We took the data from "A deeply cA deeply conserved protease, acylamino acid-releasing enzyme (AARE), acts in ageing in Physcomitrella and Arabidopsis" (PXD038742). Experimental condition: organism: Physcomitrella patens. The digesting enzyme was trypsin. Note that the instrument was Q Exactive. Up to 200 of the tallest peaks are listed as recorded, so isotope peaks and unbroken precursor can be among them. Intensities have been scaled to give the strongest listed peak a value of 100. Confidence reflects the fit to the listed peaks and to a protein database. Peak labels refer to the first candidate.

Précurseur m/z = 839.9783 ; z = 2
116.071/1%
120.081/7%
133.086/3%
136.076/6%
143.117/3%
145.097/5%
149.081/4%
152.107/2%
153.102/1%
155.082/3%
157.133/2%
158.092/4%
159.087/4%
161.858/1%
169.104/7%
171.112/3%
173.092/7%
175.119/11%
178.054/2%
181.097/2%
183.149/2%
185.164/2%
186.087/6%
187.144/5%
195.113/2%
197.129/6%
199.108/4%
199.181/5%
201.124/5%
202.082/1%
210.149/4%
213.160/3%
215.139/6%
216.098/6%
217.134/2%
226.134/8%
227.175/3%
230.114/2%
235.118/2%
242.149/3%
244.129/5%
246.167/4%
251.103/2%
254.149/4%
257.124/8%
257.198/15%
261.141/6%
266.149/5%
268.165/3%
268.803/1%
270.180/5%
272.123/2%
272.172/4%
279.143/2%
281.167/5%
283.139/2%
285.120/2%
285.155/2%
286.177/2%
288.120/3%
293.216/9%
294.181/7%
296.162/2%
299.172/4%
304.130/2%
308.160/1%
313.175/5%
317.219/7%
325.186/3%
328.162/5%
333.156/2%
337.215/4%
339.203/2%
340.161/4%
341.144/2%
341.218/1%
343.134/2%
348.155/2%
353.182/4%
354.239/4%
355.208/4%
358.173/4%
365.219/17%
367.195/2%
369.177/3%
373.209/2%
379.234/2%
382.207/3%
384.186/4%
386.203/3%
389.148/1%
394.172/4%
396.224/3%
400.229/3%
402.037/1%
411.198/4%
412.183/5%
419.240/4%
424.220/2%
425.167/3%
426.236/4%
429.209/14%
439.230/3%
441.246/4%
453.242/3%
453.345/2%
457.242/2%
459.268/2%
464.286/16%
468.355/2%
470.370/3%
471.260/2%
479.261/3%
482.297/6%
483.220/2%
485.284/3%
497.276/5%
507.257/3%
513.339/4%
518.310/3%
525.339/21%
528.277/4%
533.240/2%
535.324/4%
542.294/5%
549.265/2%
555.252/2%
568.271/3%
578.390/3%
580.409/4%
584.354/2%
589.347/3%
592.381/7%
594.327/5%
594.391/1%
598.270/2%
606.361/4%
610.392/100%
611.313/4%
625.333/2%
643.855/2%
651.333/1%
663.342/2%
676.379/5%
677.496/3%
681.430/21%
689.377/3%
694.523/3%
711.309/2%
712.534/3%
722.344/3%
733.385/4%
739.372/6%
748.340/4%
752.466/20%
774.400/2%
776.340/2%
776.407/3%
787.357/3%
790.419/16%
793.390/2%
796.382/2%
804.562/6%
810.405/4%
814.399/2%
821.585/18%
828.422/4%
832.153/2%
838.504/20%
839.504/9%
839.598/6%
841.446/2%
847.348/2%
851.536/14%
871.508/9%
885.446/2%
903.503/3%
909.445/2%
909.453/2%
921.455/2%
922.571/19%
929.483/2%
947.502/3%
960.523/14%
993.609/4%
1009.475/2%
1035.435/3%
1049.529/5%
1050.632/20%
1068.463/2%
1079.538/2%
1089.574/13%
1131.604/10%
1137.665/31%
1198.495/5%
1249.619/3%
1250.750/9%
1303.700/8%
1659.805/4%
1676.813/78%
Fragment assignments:
317.219  y3
513.339  y5
610.392  y6
681.430  y7
752.466  y8
851.536  y9
922.571  y10
993.609  y11
1050.632  y12
1137.665  y13
1250.750  y14
173.092  b2
244.129  b3
358.173  b4
429.209  b5
542.294  b6
828.422  b10
155.082  b2-18
340.161  b4-18
341.144  b4-17
411.198  b5-18
412.183  b5-17
611.313  b7-18
739.372  b9-18
810.405  b10-18
145.097  a2
216.098  SGA internal
242.149  AAV internal
257.124  AAN internal
266.149  APP internal
268.165  PVA internal
270.180  VAV internal
294.181  PPV internal
299.172  NAL internal
328.162  AANA internal
339.203  VAAP internal
365.219  APPV internal
386.203  NALS internal
464.286  PPVAV internal
Proposed peptide: TAANALSGAAVAAPPVAVK (confidence 99%)
Modifications: none; Chemical formula: C74H127N21O23; Bond coverage: 14 of 18; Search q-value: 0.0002; Neutral mass: 1677.942 Da